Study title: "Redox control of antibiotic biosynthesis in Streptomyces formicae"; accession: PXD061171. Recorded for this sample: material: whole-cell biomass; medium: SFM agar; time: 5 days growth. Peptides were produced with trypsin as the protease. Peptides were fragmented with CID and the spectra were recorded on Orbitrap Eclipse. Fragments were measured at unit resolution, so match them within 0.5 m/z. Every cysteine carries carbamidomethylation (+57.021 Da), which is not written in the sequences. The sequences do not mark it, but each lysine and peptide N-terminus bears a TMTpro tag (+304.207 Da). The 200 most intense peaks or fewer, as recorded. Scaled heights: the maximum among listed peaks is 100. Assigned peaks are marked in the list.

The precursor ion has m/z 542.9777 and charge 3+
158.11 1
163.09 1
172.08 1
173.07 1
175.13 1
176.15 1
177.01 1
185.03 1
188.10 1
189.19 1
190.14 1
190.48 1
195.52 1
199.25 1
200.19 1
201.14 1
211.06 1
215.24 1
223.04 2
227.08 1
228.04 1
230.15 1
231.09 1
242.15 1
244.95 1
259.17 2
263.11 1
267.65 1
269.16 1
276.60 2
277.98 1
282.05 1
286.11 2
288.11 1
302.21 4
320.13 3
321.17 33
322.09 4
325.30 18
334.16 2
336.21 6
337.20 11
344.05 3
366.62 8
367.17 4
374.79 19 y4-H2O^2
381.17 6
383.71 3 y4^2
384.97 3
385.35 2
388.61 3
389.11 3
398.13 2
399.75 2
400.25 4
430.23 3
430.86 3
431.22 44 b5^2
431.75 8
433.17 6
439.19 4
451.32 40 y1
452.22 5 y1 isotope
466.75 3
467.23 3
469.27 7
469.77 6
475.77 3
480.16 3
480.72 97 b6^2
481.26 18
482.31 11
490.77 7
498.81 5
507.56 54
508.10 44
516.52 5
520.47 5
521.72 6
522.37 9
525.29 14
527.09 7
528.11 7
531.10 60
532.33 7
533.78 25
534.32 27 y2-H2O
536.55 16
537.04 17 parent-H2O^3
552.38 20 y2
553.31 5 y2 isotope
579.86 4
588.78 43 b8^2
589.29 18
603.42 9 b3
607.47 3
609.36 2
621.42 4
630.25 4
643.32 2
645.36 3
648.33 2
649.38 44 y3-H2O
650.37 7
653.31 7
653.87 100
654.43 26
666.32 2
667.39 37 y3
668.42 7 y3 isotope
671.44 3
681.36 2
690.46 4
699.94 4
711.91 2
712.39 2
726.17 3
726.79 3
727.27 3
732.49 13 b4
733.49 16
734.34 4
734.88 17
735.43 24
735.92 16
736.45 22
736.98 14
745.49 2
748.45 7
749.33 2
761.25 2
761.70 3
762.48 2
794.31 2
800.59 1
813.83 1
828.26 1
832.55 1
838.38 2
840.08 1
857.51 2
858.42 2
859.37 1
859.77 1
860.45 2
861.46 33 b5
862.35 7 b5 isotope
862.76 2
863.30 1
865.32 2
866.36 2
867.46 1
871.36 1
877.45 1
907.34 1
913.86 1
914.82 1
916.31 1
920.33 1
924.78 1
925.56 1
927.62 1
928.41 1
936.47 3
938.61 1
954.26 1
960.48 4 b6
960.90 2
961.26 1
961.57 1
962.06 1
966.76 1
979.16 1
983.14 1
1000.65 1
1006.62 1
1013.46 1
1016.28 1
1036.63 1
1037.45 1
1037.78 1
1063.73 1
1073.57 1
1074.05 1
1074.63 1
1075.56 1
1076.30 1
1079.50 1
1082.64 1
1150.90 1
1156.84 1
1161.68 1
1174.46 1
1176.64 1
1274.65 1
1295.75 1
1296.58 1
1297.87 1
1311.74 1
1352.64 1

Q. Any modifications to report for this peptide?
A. No reportable modification.

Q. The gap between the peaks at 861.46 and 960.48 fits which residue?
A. The peaks are 99.02 apart, matching valine (V) with residue mass 99.07.

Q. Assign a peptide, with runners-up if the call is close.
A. QVAEEVDTK (99%)

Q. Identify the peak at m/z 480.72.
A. That's b6^2 at m/z 480.72, in other words the first 6 residues (QVAEEV), charge 2+.

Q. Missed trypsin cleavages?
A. Missed sites: 0.